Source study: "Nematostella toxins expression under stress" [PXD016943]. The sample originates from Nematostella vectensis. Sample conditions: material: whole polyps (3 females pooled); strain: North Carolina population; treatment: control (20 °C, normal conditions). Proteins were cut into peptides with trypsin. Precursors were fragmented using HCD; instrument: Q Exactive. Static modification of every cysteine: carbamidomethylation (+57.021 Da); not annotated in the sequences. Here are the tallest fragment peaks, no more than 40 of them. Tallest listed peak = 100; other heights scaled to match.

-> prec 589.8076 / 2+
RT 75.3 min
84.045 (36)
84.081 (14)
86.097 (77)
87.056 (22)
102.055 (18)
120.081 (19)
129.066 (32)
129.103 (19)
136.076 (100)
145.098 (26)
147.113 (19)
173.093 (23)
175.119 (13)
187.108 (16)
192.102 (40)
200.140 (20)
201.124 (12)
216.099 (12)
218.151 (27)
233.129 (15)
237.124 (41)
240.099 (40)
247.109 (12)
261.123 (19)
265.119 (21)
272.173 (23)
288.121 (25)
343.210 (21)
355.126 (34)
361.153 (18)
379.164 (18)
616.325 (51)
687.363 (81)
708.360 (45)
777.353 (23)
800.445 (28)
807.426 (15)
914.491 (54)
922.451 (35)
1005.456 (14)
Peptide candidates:
- YTNLACLAPR (confidence 99%)
Modifications: only the fixed ones
Elemental formula: C51H83N15O15S
Theoretical neutral mass: 1177.5914 Da
Error: +7.9 ppm
Cleavages seen: 7 of 9
From protein: Peptidase S1 domain-containing protein (NEMVEDRAFT_v1g124911, A7SNJ9)
Protein positions: 108-117
Protein's organism: Nematostella vectensis
Fragment annotation: 86.097 imm L/I; 87.056 imm N; 136.076 imm Y; 175.119 y1; 216.099 int(TN); 237.124 a2; 247.109 b2-H2O; 265.119 b2; 272.173 y2; 343.210 y3; 361.153 b3-H2O; 379.164 b3; 616.325 y5; 687.363 y6; 800.445 y7; 914.491 y8